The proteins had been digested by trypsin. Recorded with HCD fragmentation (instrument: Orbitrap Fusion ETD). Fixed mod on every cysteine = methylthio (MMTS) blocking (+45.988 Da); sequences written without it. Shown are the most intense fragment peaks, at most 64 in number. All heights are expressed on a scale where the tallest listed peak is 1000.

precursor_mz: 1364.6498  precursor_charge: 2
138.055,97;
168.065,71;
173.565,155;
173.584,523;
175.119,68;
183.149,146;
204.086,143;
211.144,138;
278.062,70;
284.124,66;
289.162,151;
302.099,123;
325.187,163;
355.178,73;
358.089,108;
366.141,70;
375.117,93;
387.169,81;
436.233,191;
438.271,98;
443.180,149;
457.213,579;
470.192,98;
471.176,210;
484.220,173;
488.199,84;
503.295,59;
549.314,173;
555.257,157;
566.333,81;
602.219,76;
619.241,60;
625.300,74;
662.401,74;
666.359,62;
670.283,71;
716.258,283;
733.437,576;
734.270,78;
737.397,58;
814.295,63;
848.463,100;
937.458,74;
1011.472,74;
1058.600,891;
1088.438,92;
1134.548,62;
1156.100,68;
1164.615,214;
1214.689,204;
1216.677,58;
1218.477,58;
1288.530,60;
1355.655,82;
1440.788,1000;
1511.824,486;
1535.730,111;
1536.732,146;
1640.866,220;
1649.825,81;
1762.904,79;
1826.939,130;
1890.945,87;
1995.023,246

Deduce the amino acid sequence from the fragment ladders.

Since the precursor at m/z 1364.6498 has charge 2+, its neutral mass is 2727.285 Da.

From a start of water plus a proton (19.018), the y ions read from the C-terminal end:
y1 175.119: +156.101 = R
y(n) 289.162: +114.043 = tentatively N, or G + G
y(n) 436.233: +147.071 = F
y(n) 549.314: +113.081 = L/I
y(n) 662.401: +113.087 = L/I
y(n) 733.437: +71.036 = A
y(n) 848.463: +115.026 = D
y(n) 1058.600: +210.137 = a gap, perhaps L/I + P
y(n) 1214.689: +156.089 = a gap, perhaps R, or G + V
y(n) 1440.788: +226.099 = a gap, perhaps E + P
y(n) 1511.824: +71.036 = A
y(n) 1640.866: +129.042 = E
y(n) 1826.939: +186.073 = W
y(n) 1995.023: +168.084 = a gap, perhaps A + P
Interval from the last y ion to the full peptide (MH+): 733.27 = an unassigned stretch

The b series is read from the N-terminus and starts from a proton (1.007):
b2 278.062: +277.055 = a gap, perhaps C(+45.99) + Q
b3 375.117: +97.055 = P
b4 488.199: +113.082 = L/I
b5 619.241: +131.042 = M
b6 734.270: +115.029 = D
b(n) 1088.438: +354.168 = an unassigned stretch

Together the steps give {277.055}PLMD{168.084}WEA{226.099}{156.089}{210.137}DALLF{114.043}R, with each open stretch written as its mass. I and L are not distinguished.

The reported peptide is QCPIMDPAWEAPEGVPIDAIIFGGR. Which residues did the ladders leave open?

QC[Methylthio] weighs 277.055, for the gap of 277.055.
PA weighs 168.090, for the gap of 168.084.
PE weighs 226.095, for the gap of 226.099.
GV weighs 156.090, for the gap of 156.089.
PI weighs 210.137, for the gap of 210.137.
GG weighs 114.043, for the gap of 114.043.
Whole peptide: calculated 2727.286 Da, measured 2727.285.

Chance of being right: 99%
Fragment matches: 175.119 = y1, 183.149 = PI-CO internal, 211.144 = PI internal, 278.062 = b2, 284.124 = DPA internal, 289.162 = y3, 355.178 = PAW internal, 358.089 = b3-NH3, 375.117 = b3, 387.169 = AWE internal, 436.233 = y4, 457.213 = PIMD internal, 470.192 = b4-H2O, 471.176 = b4-NH3, 484.220 = PAWE internal, 488.199 = b4, 549.314 = y5, 555.257 = PAWEA internal, 602.219 = b5-NH3, 619.241 = b5, 625.300 = PIMDPA internal, 662.401 = y6, 716.258 = b6-H2O, 733.437 = y7, 734.270 = b6, 814.295 = b7-NH3, 848.463 = y8, 1058.600 = y10, 1088.438 = b9, 1214.689 = y12, 1355.655 = parent-H2O²⁺, 1440.788 = y14, 1511.824 = y15, 1640.866 = y16, 1826.939 = y17, 1995.023 = y19